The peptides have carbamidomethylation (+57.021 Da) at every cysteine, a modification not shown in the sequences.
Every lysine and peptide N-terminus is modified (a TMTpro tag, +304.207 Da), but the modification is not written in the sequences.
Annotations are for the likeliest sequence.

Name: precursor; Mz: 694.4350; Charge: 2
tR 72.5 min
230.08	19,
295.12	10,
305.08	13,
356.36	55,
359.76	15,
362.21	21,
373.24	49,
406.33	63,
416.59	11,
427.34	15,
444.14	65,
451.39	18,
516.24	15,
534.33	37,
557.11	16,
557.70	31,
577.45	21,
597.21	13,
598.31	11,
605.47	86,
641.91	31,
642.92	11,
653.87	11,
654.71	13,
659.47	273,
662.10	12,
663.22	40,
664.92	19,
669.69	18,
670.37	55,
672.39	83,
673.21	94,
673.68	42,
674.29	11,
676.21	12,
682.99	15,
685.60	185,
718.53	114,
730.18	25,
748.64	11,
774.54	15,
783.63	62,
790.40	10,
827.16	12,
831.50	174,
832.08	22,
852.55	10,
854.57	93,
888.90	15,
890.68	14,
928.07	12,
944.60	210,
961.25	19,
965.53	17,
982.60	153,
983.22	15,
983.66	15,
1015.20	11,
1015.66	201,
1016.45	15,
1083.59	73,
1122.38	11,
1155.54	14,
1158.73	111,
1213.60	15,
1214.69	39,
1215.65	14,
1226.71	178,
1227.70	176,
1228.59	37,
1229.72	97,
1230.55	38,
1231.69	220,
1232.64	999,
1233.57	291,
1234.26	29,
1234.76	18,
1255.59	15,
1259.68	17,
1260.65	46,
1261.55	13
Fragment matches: y3 373.24; b1 406.33; y4 444.14; b2 534.33; a3 577.45; b3 605.47; y6 670.37; precursor-H2O++ 685.60; b4 718.53; y7 783.63; b5 831.50; y8 854.57; b6 944.60; y9 982.60; b7 1015.66
Peptide call: TQALILAPTR - 99%
Formula: C56[13C]7H111N15[15N]2O17
Calculated mass: 1386.8519 Da
Mass error: +2.5 ppm
Bonds covered: 7 of 9
Observed mass: 1386.855 Da

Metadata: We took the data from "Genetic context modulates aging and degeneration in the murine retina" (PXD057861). The sample analysed here came from Mus musculus. Recorded for this sample: material: retina; mixed conditions: nine mouse strains at 4, 12 and 18 months, both sexes, plus pooled carrier channel. The proteins underwent trypsin digestion. Setup: Orbitrap Eclipse, CID. MS2 resolution: low (0.5 m/z tolerance).